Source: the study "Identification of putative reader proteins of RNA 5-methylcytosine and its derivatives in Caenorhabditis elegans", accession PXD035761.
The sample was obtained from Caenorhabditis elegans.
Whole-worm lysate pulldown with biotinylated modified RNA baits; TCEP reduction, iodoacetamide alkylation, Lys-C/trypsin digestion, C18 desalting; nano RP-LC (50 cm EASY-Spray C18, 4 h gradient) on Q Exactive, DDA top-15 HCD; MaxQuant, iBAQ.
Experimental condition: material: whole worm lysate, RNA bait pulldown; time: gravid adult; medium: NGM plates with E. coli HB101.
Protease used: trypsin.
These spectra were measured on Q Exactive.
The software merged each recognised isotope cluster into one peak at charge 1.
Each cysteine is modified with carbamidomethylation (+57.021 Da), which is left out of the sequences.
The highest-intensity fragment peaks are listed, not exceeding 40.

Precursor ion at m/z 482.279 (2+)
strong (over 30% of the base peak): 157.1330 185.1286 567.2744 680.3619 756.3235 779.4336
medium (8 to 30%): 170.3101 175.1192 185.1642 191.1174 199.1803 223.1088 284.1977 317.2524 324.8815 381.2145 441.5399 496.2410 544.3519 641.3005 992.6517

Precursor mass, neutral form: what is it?
Neutral mass = 2 × (m/z − 1.00728) = 962.543 Da.

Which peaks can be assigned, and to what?
  381.2145 y3
  496.2410 y4
  567.2744 y5
  680.3619 y6
  779.4336 y7
  185.1286 b2
  284.1977 b3
  157.1330 a2

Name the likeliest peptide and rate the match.
AIVLAN(+0.98)SFK
Estimated confidence: 99%
Close rivals: none close